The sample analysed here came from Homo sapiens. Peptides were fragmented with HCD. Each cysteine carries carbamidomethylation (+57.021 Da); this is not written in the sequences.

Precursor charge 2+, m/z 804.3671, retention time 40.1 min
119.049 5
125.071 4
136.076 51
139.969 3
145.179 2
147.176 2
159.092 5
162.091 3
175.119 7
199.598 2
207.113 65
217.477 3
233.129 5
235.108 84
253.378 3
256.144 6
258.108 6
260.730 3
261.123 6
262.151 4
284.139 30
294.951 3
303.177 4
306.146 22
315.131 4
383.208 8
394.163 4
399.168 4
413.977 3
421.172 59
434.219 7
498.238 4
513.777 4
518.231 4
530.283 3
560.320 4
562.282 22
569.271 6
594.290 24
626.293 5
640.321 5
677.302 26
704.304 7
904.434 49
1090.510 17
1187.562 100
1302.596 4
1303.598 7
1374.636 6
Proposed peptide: YAADPWVQDQMQR
Confidence: 99%
Chemical formula: C70H102N20O22S; Monoisotopic mass: 1606.7198 Da; Mass error: -0.1 ppm; Cleavages seen: 10 of 12; Protein match: NudC domain-containing protein 2 (NUDCD2, Q8WVJ2); Residues: 108-120; Protein's organism: Homo sapiens; Observed mass: 1606.720 Da; Order not fixed by the main ion series: Y1-A2, V7-Q8
Peak assignments:
175.12 → y1
303.18 → y2
434.22 → y3
562.28 → y4
677.30 → y5
904.43 → y7
1090.51 → y8
1187.56 → y9
594.29 → y9²⁺
1302.60 → y10
235.11 → b2
306.15 → b3
421.17 → b4
518.23 → b5
704.30 → b6
207.11 → a2
256.14 → internal-PW-CO
258.11 → internal-AAD
284.14 → internal-PW
383.21 → internal-PWV
399.17 → internal-DPW
498.24 → internal-DPWV
626.29 → internal-PWVQD
136.08 → Y immonium
159.09 → W immonium